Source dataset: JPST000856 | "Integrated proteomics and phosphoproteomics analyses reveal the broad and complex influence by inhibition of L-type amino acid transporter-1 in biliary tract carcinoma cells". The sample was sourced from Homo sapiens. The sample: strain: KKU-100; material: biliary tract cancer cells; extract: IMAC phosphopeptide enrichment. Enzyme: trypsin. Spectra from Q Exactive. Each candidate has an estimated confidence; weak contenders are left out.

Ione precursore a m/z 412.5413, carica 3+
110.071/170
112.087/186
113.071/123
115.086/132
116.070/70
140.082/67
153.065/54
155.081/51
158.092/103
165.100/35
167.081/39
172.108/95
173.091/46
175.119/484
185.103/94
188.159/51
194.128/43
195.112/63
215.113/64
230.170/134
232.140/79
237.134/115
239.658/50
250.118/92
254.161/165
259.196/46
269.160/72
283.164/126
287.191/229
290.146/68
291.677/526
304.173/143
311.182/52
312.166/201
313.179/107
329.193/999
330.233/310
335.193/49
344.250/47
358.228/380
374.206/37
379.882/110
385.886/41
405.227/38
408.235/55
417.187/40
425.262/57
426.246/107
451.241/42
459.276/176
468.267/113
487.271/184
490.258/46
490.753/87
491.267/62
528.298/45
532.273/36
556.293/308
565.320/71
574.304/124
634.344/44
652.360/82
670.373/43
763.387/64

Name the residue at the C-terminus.
Residue: arginine (R).

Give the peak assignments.
112.087 → immonium R-NH3
155.081 → int(PG)
158.092 → y1-NH3
165.100 → y3²⁺
175.119 → y1
215.113 → y2-NH3
230.170 → whole tag
232.140 → y2
254.161 → int(PR)
259.196 → a1
283.164 → y5-NH3²⁺
287.191 → b1
291.677 → y5²⁺
311.182 → y3-H2O
312.166 → y3-NH3
329.193 → y3
330.233 → a2
358.228 → b2
379.882 → prec-H3PO4³⁺
405.227 → b6-H3PO4²⁺
408.235 → int(PRPG)
459.276 → a3
468.267 → y4-NH3
487.271 → b3
556.293 → b4-H3PO4
565.320 → y5-NH3

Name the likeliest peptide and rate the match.
(+229.16)-GAES(+79.97)PRPGR [firm]

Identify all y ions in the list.
y1, y2, y3 and y5.

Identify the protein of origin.
Isoform 2 of Antigen peptide transporter 1 (TAP1, Q03518-2), residues 44 to 52.